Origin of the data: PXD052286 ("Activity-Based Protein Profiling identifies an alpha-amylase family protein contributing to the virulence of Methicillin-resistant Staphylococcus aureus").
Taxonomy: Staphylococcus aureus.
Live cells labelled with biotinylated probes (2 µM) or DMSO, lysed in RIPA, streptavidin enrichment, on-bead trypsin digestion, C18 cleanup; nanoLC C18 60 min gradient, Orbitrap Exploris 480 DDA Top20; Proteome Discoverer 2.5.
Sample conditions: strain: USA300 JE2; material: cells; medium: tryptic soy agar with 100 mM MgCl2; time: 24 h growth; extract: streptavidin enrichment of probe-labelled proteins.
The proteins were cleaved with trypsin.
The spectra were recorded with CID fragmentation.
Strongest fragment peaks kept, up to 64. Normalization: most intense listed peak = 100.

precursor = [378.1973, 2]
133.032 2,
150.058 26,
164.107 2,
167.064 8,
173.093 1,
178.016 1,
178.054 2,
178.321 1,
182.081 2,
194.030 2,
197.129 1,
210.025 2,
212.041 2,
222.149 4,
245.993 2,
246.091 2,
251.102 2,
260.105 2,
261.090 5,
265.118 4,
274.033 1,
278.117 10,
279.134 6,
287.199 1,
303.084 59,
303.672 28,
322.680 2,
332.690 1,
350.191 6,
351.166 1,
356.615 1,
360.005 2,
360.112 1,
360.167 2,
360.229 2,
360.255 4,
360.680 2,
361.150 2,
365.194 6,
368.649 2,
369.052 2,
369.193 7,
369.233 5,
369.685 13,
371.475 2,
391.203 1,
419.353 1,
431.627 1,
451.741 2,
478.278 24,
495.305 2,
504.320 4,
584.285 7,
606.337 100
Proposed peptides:
1) HGGILQM (0.65)
Neutral mass: 754.380 Da
Ion assignments: [(150.058, "y1"), (260.105, "y2-H2O"), (261.090, "y2-NH3"), (278.117, "y2"), (303.672, "b6++"), (365.194, "b4"), (369.193, "precursor-H2O++"), (369.685, "precursor-NH3++"), (391.203, "y3"), (478.278, "b5"), (606.337, "b6")]